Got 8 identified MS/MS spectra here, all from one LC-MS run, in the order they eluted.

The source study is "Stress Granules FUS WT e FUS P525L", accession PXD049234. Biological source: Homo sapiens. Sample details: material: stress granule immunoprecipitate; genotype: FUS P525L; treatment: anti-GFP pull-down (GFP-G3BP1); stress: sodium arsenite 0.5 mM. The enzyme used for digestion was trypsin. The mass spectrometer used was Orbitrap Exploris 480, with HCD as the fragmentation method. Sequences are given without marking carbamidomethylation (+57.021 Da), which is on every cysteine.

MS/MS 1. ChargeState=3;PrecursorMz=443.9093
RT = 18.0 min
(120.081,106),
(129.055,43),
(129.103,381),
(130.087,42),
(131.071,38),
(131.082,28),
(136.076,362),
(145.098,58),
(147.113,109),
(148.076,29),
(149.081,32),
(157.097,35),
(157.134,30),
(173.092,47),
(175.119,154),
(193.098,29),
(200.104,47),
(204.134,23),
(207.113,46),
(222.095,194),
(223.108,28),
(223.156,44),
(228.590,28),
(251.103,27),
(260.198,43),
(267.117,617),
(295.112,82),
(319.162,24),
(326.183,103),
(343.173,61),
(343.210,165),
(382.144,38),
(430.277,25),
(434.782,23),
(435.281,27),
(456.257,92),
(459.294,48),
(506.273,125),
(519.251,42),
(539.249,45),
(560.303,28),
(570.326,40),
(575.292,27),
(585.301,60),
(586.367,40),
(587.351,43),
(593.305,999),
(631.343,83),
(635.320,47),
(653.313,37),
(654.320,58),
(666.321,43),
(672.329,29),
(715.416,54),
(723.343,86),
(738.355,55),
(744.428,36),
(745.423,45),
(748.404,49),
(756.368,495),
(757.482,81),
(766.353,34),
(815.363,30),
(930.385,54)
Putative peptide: RGELESAQAQIK - 90%
Bonds covered: 8 of 11; Source protein: Centrosomal protein of 135 kDa (CEP135, Q66GS9); Taxon: Homo sapiens; Neutral mass: 1328.706 Da
Peak annotations:
(120.081,106) ?,
(129.055,43) ?,
(129.103,381) y1-H2O,
(130.087,42) y1-NH3,
(131.071,38) ?,
(131.082,28) ?,
(136.076,362) ?,
(145.098,58) ?,
(147.113,109) y1,
(148.076,29) ?,
(149.081,32) ?,
(157.097,35) ?,
(157.134,30) ?,
(173.092,47) ?,
(175.119,154) ?,
(193.098,29) ?,
(200.104,47) ?,
(204.134,23) ?,
(207.113,46) ?,
(222.095,194) ?,
(223.108,28) ?,
(223.156,44) ?,
(228.590,28) ?,
(251.103,27) ?,
(260.198,43) y2,
(267.117,617) ?,
(295.112,82) ?,
(319.162,24) ?,
(326.183,103) ?,
(343.173,61) b3,
(343.210,165) ?,
(382.144,38) ?,
(430.277,25) ?,
(434.782,23) ?,
(435.281,27) ?,
(456.257,92) b4,
(459.294,48) y4,
(506.273,125) ?,
(519.251,42) ?,
(539.249,45) ?,
(560.303,28) ?,
(570.326,40) y5-NH3,
(575.292,27) ?,
(585.301,60) b5,
(586.367,40) ?,
(587.351,43) y5,
(593.305,999) ?,
(631.343,83) ?,
(635.320,47) ?,
(653.313,37) ?,
(654.320,58) b6-H2O,
(666.321,43) ?,
(672.329,29) b6,
(715.416,54) ?,
(723.343,86) ?,
(738.355,55) ?,
(744.428,36) ?,
(745.423,45) y7,
(748.404,49) ?,
(756.368,495) ?,
(757.482,81) ?,
(766.353,34) ?,
(815.363,30) ?,
(930.385,54) ?
Likely co-fragmented peptide: MYSYPAR, charge 2, m/z 444.21; its peaks: 175.12 y1, 295.11 b2, 343.21 y3, 382.14 b3, 506.27 y4, 593.31 y5, 756.37 y6

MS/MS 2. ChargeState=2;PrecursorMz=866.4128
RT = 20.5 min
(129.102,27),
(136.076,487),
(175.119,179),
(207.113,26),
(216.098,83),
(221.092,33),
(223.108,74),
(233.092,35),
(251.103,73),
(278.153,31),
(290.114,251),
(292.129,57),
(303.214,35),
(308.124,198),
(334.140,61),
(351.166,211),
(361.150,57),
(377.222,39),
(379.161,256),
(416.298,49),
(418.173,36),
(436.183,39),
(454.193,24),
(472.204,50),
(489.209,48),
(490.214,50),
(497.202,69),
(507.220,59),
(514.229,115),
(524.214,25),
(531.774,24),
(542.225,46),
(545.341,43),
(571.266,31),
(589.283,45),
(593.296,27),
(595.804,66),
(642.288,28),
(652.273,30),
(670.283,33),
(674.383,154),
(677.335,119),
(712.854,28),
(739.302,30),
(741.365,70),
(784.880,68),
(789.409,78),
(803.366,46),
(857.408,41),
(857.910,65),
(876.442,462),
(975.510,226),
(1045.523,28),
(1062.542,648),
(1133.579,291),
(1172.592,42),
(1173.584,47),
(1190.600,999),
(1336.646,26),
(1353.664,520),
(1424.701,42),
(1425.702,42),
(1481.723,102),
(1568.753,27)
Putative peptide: YSGAYGASVSDEELKR - 99%
Bonds covered: 15 of 15; Source protein: MICOS complex subunit MIC19 (CHCHD3, Q9NX63); Taxon: Homo sapiens; Neutral mass: 1730.811 Da
Peak annotations:
(129.102,27) ?,
(136.076,487) immonium Y,
(175.119,179) y1,
(207.113,26) ?,
(216.098,83) int. SGA,
(221.092,33) int. YG,
(223.108,74) a2,
(233.092,35) b2-H2O,
(251.103,73) b2,
(278.153,31) ?,
(290.114,251) b3-H2O,
(292.129,57) int. GAY,
(303.214,35) y2,
(308.124,198) b3,
(334.140,61) ?,
(351.166,211) a4,
(361.150,57) b4-H2O,
(377.222,39) ?,
(379.161,256) b4,
(416.298,49) y3,
(418.173,36) ?,
(436.183,39) ?,
(454.193,24) ?,
(472.204,50) ?,
(489.209,48) ?,
(490.214,50) ?,
(497.202,69) ?,
(507.220,59) ?,
(514.229,115) a5,
(524.214,25) b5-H2O,
(531.774,24) y9++,
(542.225,46) b5,
(545.341,43) y4,
(571.266,31) ?,
(589.283,45) ?,
(593.296,27) ?,
(595.804,66) y11++,
(642.288,28) a7,
(652.273,30) b7-H2O,
(670.283,33) b7,
(674.383,154) y5,
(677.335,119) y12++,
(712.854,28) y13++,
(739.302,30) b8-H2O,
(741.365,70) y14++,
(784.880,68) y15++,
(789.409,78) y6,
(803.366,46) ?,
(857.408,41) p-H2O++,
(857.910,65) p-H2O++ iso1,
(876.442,462) y7,
(975.510,226) y8,
(1045.523,28) y9-NH3,
(1062.542,648) y9,
(1133.579,291) y10,
(1172.592,42) y11-H2O,
(1173.584,47) y11-NH3,
(1190.600,999) y11,
(1336.646,26) y12-NH3,
(1353.664,520) y12,
(1424.701,42) y13,
(1425.702,42) y13 iso1,
(1481.723,102) y14,
(1568.753,27) y15

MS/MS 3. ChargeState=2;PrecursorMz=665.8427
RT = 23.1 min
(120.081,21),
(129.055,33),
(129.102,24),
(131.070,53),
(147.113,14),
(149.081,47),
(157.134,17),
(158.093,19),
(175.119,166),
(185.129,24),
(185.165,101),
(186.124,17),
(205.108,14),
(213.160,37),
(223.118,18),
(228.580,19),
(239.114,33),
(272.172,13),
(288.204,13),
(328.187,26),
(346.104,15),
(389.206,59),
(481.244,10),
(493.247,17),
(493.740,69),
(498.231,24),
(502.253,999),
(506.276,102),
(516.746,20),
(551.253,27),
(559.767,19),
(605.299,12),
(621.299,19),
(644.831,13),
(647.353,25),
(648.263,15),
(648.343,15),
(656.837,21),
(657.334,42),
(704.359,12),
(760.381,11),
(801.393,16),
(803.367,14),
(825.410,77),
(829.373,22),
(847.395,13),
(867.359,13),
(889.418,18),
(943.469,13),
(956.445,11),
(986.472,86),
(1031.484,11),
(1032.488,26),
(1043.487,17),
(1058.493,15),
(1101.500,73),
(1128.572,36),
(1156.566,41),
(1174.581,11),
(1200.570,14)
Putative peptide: LVDPERDMSLR - 99%
Bonds covered: 8 of 10; Source protein: Caprin-1 (CAPRIN1, Q14444); Taxon: Homo sapiens; Neutral mass: 1329.671 Da
Peak annotations:
(120.081,21) ?,
(129.055,33) ?,
(129.102,24) ?,
(131.070,53) ?,
(147.113,14) ?,
(149.081,47) ?,
(157.134,17) ?,
(158.093,19) y1-NH3,
(175.119,166) y1,
(185.129,24) ?,
(185.165,101) a2,
(186.124,17) ?,
(205.108,14) ?,
(213.160,37) b2,
(223.118,18) ?,
(228.580,19) ?,
(239.114,33) ?,
(272.172,13) ?,
(288.204,13) y2,
(328.187,26) b3,
(346.104,15) ?,
(389.206,59) y6++,
(481.244,10) ?,
(493.247,17) y8-H2O++,
(493.740,69) y8-NH3++,
(498.231,24) int. DPER,
(502.253,999) y8++,
(506.276,102) y4,
(516.746,20) ?,
(551.253,27) y9-NH3++,
(559.767,19) y9++,
(605.299,12) ?,
(621.299,19) y5,
(644.831,13) ?,
(647.353,25) ?,
(648.263,15) ?,
(648.343,15) ?,
(656.837,21) p-H2O++,
(657.334,42) p-NH3++,
(704.359,12) ?,
(760.381,11) y6-NH3,
(801.393,16) ?,
(803.367,14) ?,
(825.410,77) b7,
(829.373,22) ?,
(847.395,13) ?,
(867.359,13) ?,
(889.418,18) y7-NH3,
(943.469,13) ?,
(956.445,11) b8,
(986.472,86) y8-NH3,
(1031.484,11) ?,
(1032.488,26) ?,
(1043.487,17) b9,
(1058.493,15) ?,
(1101.500,73) y9-NH3,
(1128.572,36) a10,
(1156.566,41) b10,
(1174.581,11) ?,
(1200.570,14) y10-NH3

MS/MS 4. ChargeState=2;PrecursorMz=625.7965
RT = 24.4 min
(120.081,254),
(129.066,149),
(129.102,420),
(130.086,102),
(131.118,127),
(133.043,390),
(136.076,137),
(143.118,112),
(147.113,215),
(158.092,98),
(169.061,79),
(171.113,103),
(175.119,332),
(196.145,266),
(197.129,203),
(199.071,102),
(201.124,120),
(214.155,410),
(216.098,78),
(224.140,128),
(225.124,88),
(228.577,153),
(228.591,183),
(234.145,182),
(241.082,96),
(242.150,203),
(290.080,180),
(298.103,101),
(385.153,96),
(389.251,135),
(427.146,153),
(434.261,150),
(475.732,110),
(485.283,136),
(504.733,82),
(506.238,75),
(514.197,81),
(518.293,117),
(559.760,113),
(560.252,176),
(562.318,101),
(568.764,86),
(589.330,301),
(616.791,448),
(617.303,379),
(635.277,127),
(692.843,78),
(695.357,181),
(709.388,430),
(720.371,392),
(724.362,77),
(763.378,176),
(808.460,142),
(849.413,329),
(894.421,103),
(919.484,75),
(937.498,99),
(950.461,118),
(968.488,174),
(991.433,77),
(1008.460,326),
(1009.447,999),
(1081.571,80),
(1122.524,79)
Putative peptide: QICEMAELTR - 99%
Bonds covered: 8 of 9; Source protein: Centrosome-associated protein 350 (CEP350, Q5VT06); Taxon: Homo sapiens; Neutral mass: 1249.578 Da
Peak annotations:
(120.081,254) ?,
(129.066,149) ?,
(129.102,420) ?,
(130.086,102) ?,
(131.118,127) ?,
(133.043,390) immonium C(cam),
(136.076,137) ?,
(143.118,112) ?,
(147.113,215) ?,
(158.092,98) y1-NH3,
(169.061,79) ?,
(171.113,103) ?,
(175.119,332) y1,
(196.145,266) ?,
(197.129,203) ?,
(199.071,102) ?,
(201.124,120) ?,
(214.155,410) a2,
(216.098,78) ?,
(224.140,128) b2-H2O,
(225.124,88) b2-NH3,
(228.577,153) ?,
(228.591,183) ?,
(234.145,182) ?,
(241.082,96) ?,
(242.150,203) b2,
(290.080,180) ?,
(298.103,101) ?,
(385.153,96) b3-NH3,
(389.251,135) y3,
(427.146,153) ?,
(434.261,150) ?,
(475.732,110) ?,
(485.283,136) ?,
(504.733,82) ?,
(506.238,75) ?,
(514.197,81) b4-NH3,
(518.293,117) y4,
(559.760,113) ?,
(560.252,176) ?,
(562.318,101) ?,
(568.764,86) ?,
(589.330,301) y5,
(616.791,448) p-H2O++,
(617.303,379) ?,
(635.277,127) ?,
(692.843,78) ?,
(695.357,181) ?,
(709.388,430) ?,
(720.371,392) y6,
(724.362,77) ?,
(763.378,176) ?,
(808.460,142) ?,
(849.413,329) y7,
(894.421,103) ?,
(919.484,75) ?,
(937.498,99) ?,
(950.461,118) ?,
(968.488,174) ?,
(991.433,77) y8-H2O,
(1008.460,326) ?,
(1009.447,999) y8,
(1081.571,80) ?,
(1122.524,79) y9

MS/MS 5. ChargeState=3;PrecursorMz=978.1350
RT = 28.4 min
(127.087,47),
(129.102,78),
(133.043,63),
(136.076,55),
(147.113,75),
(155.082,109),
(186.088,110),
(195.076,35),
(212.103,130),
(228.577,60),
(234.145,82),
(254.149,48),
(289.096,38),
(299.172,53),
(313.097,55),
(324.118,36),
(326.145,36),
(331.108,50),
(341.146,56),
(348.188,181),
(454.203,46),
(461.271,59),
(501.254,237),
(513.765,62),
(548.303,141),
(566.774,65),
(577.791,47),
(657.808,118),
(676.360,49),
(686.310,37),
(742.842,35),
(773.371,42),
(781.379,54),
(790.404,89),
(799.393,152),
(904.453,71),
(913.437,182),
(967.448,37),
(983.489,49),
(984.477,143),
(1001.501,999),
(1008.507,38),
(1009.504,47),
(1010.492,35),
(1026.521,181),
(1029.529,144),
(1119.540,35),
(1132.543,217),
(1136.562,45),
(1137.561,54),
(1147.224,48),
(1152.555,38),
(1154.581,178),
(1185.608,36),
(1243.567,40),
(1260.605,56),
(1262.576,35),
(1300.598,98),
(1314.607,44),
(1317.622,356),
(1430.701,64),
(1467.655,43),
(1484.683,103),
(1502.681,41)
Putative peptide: GPVGSGSSGINIQCSTIGQMPNNQSINSK - 99%
Bonds covered: 22 of 28; Source protein: Trinucleotide repeat-containing gene 6A protein (TNRC6A, Q8NDV7); Taxon: Homo sapiens; Neutral mass: 2931.383 Da
Peak annotations:
(127.087,47) a2,
(129.102,78) y1-H2O,
(133.043,63) immonium C(cam),
(136.076,55) ?,
(147.113,75) y1,
(155.082,109) b2,
(186.088,110) int. GQ,
(195.076,35) ?,
(212.103,130) int. PN,
(228.577,60) ?,
(234.145,82) y2,
(254.149,48) b3,
(289.096,38) int. QC,
(299.172,53) int. IGQ,
(313.097,55) ?,
(324.118,36) ?,
(326.145,36) int. PNN,
(331.108,50) ?,
(341.146,56) ?,
(348.188,181) y3,
(454.203,46) int. PNNQ,
(461.271,59) y4,
(501.254,237) y9++,
(513.765,62) ?,
(548.303,141) y5,
(566.774,65) y10++,
(577.791,47) ?,
(657.808,118) ?,
(676.360,49) y6,
(686.310,37) b9,
(742.842,35) ?,
(773.371,42) y7-NH3,
(781.379,54) b10-H2O,
(790.404,89) y7,
(799.393,152) b10,
(904.453,71) y8,
(913.437,182) b11,
(967.448,37) ?,
(983.489,49) y9-H2O,
(984.477,143) y9-NH3,
(1001.501,999) y9,
(1008.507,38) b12-H2O,
(1009.504,47) b12-NH3,
(1010.492,35) y18++,
(1026.521,181) b12,
(1029.529,144) ?,
(1119.540,35) ?,
(1132.543,217) y10,
(1136.562,45) b13-H2O,
(1137.561,54) b13-NH3,
(1147.224,48) ?,
(1152.555,38) y21++,
(1154.581,178) b13,
(1185.608,36) ?,
(1243.567,40) y11-NH3,
(1260.605,56) y11,
(1262.576,35) ?,
(1300.598,98) y12-NH3,
(1314.607,44) b14,
(1317.622,356) y12,
(1430.701,64) y13,
(1467.655,43) ?,
(1484.683,103) b16-H2O,
(1502.681,41) b16

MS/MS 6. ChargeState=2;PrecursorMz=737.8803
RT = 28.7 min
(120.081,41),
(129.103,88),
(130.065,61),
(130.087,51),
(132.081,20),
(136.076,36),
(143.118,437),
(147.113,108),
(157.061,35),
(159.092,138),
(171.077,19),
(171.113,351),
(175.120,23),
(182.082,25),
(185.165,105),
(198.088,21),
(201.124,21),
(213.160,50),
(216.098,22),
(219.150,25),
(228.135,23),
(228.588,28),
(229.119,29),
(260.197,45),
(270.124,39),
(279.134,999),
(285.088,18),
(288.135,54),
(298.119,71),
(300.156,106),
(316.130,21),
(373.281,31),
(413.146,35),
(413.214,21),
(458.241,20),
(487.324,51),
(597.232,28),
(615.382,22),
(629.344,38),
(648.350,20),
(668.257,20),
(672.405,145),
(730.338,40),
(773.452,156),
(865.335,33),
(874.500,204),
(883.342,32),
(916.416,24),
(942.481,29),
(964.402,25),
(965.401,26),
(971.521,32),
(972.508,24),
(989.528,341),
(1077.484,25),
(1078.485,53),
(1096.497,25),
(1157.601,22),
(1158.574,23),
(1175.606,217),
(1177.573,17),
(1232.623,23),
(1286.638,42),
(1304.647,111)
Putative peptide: AVEWDTTGQNLIK - 99%
Bonds covered: 11 of 12; Source protein: TBC1 domain family member 31 (TBC1D31, Q96DN5); Taxon: Homo sapiens; Neutral mass: 1473.746 Da
Peak annotations:
(120.081,41) ?,
(129.103,88) y1-H2O,
(130.065,61) ?,
(130.087,51) y1-NH3,
(132.081,20) ?,
(136.076,36) ?,
(143.118,437) a2,
(147.113,108) y1,
(157.061,35) ?,
(159.092,138) immonium W,
(171.077,19) ?,
(171.113,351) b2,
(175.120,23) ?,
(182.082,25) ?,
(185.165,105) ?,
(198.088,21) ?,
(201.124,21) int. VE-CO,
(213.160,50) ?,
(216.098,22) ?,
(219.150,25) ?,
(228.135,23) int. NL,
(228.588,28) ?,
(229.119,29) int. VE,
(260.197,45) y2,
(270.124,39) ?,
(279.134,999) ?,
(285.088,18) ?,
(288.135,54) int. EW-CO,
(298.119,71) int. EW-H2O,
(300.156,106) b3,
(316.130,21) int. EW,
(373.281,31) y3,
(413.146,35) ?,
(413.214,21) int. GQNL,
(458.241,20) ?,
(487.324,51) y4,
(597.232,28) ?,
(615.382,22) y5,
(629.344,38) ?,
(648.350,20) ?,
(668.257,20) ?,
(672.405,145) y6,
(730.338,40) ?,
(773.452,156) y7,
(865.335,33) ?,
(874.500,204) y8,
(883.342,32) ?,
(916.416,24) ?,
(942.481,29) ?,
(964.402,25) ?,
(965.401,26) ?,
(971.521,32) y9-H2O,
(972.508,24) y9-NH3,
(989.528,341) y9,
(1077.484,25) ?,
(1078.485,53) ?,
(1096.497,25) ?,
(1157.601,22) y10-H2O,
(1158.574,23) y10-NH3,
(1175.606,217) y10,
(1177.573,17) ?,
(1232.623,23) ?,
(1286.638,42) y11-H2O,
(1304.647,111) y11

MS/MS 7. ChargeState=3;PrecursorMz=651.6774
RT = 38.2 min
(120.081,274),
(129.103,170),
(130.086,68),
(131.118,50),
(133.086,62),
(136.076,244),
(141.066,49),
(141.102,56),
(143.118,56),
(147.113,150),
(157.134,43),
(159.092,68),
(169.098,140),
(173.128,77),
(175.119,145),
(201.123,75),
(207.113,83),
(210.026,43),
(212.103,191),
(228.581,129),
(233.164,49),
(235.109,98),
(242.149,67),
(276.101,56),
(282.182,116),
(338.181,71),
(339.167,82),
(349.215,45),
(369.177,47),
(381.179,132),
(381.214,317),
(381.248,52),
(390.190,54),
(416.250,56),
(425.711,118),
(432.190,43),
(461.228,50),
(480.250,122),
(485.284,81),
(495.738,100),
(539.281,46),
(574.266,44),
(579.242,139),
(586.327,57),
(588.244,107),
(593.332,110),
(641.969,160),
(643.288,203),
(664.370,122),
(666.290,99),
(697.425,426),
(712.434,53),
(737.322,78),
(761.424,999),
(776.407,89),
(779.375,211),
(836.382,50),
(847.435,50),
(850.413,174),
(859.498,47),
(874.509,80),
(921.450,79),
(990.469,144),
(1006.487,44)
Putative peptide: YAICSALAASALPALVM(ox)SK - 99%
Bonds covered: 12 of 18; Source protein: Large ribosomal subunit protein uL4 (RPL4, P36578); Taxon: Homo sapiens; Neutral mass: 1952.010 Da
Peak annotations:
(120.081,274) ?,
(129.103,170) y1-H2O,
(130.086,68) y1-NH3,
(131.118,50) ?,
(133.086,62) ?,
(136.076,244) immonium Y,
(141.066,49) ?,
(141.102,56) int. PA-CO,
(143.118,56) ?,
(147.113,150) y1,
(157.134,43) ?,
(159.092,68) ?,
(169.098,140) int. PA,
(173.128,77) ?,
(175.119,145) ?,
(201.123,75) ?,
(207.113,83) a2,
(210.026,43) ?,
(212.103,191) ?,
(228.581,129) ?,
(233.164,49) ?,
(235.109,98) b2,
(242.149,67) ?,
(276.101,56) ?,
(282.182,116) int. ALP,
(338.181,71) ?,
(339.167,82) ?,
(349.215,45) y7-CH4SO++,
(369.177,47) ?,
(381.179,132) y3,
(381.214,317) y7++,
(381.248,52) int. PALV,
(390.190,54) ?,
(416.250,56) y4-CH4SO,
(425.711,118) ?,
(432.190,43) int. AICS,
(461.228,50) ?,
(480.250,122) y4,
(485.284,81) ?,
(495.738,100) ?,
(539.281,46) ?,
(574.266,44) ?,
(579.242,139) ?,
(586.327,57) ?,
(588.244,107) ?,
(593.332,110) y5,
(641.969,160) ?,
(643.288,203) ?,
(664.370,122) y6,
(666.290,99) b6,
(697.425,426) y7-CH4SO,
(712.434,53) ?,
(737.322,78) ?,
(761.424,999) y7,
(776.407,89) ?,
(779.375,211) b7,
(836.382,50) ?,
(847.435,50) ?,
(850.413,174) b8,
(859.498,47) ?,
(874.509,80) y8,
(921.450,79) b9,
(990.469,144) b10-H2O,
(1006.487,44) ?

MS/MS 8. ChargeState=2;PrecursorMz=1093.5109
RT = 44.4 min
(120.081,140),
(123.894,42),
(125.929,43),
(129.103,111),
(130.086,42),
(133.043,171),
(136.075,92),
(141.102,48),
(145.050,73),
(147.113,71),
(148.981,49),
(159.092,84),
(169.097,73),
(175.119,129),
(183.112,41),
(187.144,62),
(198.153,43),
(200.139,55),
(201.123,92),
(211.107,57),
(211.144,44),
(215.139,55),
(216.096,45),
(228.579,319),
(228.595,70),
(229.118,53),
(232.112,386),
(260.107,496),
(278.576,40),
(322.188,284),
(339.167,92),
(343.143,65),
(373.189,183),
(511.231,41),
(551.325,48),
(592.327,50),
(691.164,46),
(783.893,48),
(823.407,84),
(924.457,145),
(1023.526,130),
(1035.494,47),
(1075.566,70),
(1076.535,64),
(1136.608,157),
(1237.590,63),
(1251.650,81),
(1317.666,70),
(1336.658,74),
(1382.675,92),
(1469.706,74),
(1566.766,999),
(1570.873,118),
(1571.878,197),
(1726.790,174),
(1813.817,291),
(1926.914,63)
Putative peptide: CVLSCPSMDLVTCLLDFR - 99%
Bonds covered: 13 of 17; Source protein: E3 ubiquitin-protein ligase HERC2 (HERC2, O95714); Taxon: Homo sapiens; Neutral mass: 2185.007 Da
Peak annotations:
(120.081,140) immonium F,
(123.894,42) ?,
(125.929,43) ?,
(129.103,111) ?,
(130.086,42) ?,
(133.043,171) a1,
(136.075,92) ?,
(141.102,48) ?,
(145.050,73) ?,
(147.113,71) ?,
(148.981,49) ?,
(159.092,84) ?,
(169.097,73) ?,
(175.119,129) y1,
(183.112,41) int. LS-H2O,
(187.144,62) ?,
(198.153,43) ?,
(200.139,55) ?,
(201.123,92) int. LS,
(211.107,57) ?,
(211.144,44) ?,
(215.139,55) ?,
(216.096,45) ?,
(228.579,319) ?,
(228.595,70) ?,
(229.118,53) int. DL,
(232.112,386) a2,
(260.107,496) b2,
(278.576,40) ?,
(322.188,284) y2,
(339.167,92) ?,
(343.143,65) ?,
(373.189,183) b3,
(511.231,41) ?,
(551.325,48) ?,
(592.327,50) ?,
(691.164,46) ?,
(783.893,48) y13++,
(823.407,84) y6,
(924.457,145) y7,
(1023.526,130) y8,
(1035.494,47) ?,
(1075.566,70) ?,
(1076.535,64) ?,
(1136.608,157) y9,
(1237.590,63) ?,
(1251.650,81) y10,
(1317.666,70) ?,
(1336.658,74) ?,
(1382.675,92) y11,
(1469.706,74) y12,
(1566.766,999) y13,
(1570.873,118) ?,
(1571.878,197) ?,
(1726.790,174) y14,
(1813.817,291) y15,
(1926.914,63) y16